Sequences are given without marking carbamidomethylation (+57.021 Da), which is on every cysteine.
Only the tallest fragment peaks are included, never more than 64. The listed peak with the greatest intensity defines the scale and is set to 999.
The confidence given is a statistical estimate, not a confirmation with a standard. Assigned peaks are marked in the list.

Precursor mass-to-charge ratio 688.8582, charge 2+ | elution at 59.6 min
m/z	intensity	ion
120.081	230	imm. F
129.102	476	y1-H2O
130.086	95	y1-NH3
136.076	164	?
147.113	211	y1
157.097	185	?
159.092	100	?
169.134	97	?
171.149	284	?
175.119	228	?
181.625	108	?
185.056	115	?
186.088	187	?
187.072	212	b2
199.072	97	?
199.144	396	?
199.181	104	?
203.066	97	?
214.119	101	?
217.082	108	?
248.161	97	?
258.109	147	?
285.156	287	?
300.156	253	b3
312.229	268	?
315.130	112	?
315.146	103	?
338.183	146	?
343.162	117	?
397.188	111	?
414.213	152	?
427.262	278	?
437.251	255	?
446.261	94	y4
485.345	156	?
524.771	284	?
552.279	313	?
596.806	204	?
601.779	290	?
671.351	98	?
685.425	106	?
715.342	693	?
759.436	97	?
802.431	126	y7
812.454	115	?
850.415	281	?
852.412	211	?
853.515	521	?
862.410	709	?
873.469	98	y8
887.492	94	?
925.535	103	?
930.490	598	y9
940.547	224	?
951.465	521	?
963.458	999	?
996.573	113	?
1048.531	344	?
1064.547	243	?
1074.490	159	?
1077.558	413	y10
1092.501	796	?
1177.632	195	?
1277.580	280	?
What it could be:
- GEIFGAEQVAEVK | 99%
PTMs: none | Chemical formula: C61H97N15O21 | Precursor mass error: +2.5 ppm | Share of listed intensity explained: 18% | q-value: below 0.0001 | Neutral mass: 1375.702 Da | Residues whose order the peaks leave open: G1-E2, E7-V9, A10-V12
Likely also present: VGQETFYDVYR [z=2] - b2 = 157.097; y1 = 175.119; b3 = 285.156; y2 = 338.183; y3 = 437.251; y4 = 552.279; y5 = 715.342; y6 = 862.410; y7 = 963.458; y8 = 1092.501; y10 = 1277.580

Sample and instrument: The sample is from Cricetulus griseus. Conditions of this sample: strain: CHO-K1GS (non-antibody producing); material: cell pellet; medium: CD FortiCHO with 4 mM L-glutamine; treatment: cycloheximide before harvest; dose: 100 µg/ml for 5 min; time: 96 h (exponential phase). Enzyme used for proteolysis: trypsin. The instrument was Orbitrap Eclipse, and the fragmentation method was HCD.